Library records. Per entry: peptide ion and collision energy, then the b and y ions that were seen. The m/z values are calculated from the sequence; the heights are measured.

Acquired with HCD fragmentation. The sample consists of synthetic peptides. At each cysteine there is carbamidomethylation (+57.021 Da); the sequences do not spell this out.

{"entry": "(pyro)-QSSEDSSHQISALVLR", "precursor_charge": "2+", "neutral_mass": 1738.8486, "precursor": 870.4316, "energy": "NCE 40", "mz_values": [175.119,199.071,286.103,288.203,387.271,415.146,500.355,518.817,530.173,562.333,571.393,605.849,617.205,658.425,663.362,771.509,841.296,899.567,969.354,1036.626,1082.438,1123.658,1169.471,1210.690,1240.508,1325.717,1353.592,1454.760], "intensity_values": [10000,2800,1500,3201,2600,1600,1899,1600,2100,200,2600,300,1000,9502,200,8999,1600,8999,2300,3000,600,1600,300,1200,400,700,300,100], "ion": ["y1","b2","b3","y2","y3","b4","y4","y9^2","b5","y10^2","y5","y11^2","b6","y6","y12^2","y7","b8","y8","b9","y9","b10","y10","b11","y11","b12","y12","b13","y13"]}

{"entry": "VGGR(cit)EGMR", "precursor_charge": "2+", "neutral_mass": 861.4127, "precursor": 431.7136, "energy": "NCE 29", "mz_values": [157.097,175.119,214.119,363.181,492.223,706.330,763.352], "intensity_values": [2900,1899,800,4800,10000,1700,5200], "ion": ["b2","y1","b3","y3","y4","y6","y7"]}

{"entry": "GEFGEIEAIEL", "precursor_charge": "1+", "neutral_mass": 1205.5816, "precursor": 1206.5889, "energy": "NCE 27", "mz_values": [187.071,334.140,391.161,520.204,633.288,762.330,833.368,946.452,1075.494], "intensity_values": [1500,2600,1000,2600,2500,2900,10000,4900,2400], "ion": ["b2","b3","b4","b5","b6","b7","b8","b9","b10"]}

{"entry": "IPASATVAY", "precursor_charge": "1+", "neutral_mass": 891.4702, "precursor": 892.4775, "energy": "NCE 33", "mz_values": [182.081,211.144,253.118,282.181,352.187,369.213,440.250,453.234,541.298,611.304,640.366,711.404,779.393], "intensity_values": [800,5601,2000,3999,400,6001,7002,400,10000,400,5801,3601,2200], "ion": ["y1","b2","y2","b3","y3","b4","b5","y4","b6","y6","b7","b8","y8"]}

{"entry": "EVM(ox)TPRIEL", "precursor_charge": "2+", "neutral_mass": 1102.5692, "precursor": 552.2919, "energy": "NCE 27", "mz_values": [132.102,229.118,261.145,314.195,376.154,438.236,477.201,486.745,487.771,530.330,627.382,728.430,843.439,875.466,972.482], "intensity_values": [1400,1100,200,100,700,1200,100,200,400,500,10000,5898,200,4700,400], "ion": ["y1","b2","y2","y5^2","b3","y7^2","b4","b8^2","y8^2","y4","y5","y6","b7","y7","b8"]}

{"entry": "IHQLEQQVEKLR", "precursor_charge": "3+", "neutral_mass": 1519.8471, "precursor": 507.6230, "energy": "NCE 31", "mz_values": [175.119,251.150,288.203,379.209,416.298,492.293,515.288,545.341,571.830,621.336,635.859,644.409,749.394,772.468,1029.569], "intensity_values": [6862,8236,1176,4118,3333,980,1176,10000,4313,3138,5882,9215,1569,3333,1373], "ion": ["y1","b2","y2","b3","y3","b4","y8^2","y4","y9^2","b5","y10^2","y5","b6","y6","y8"]}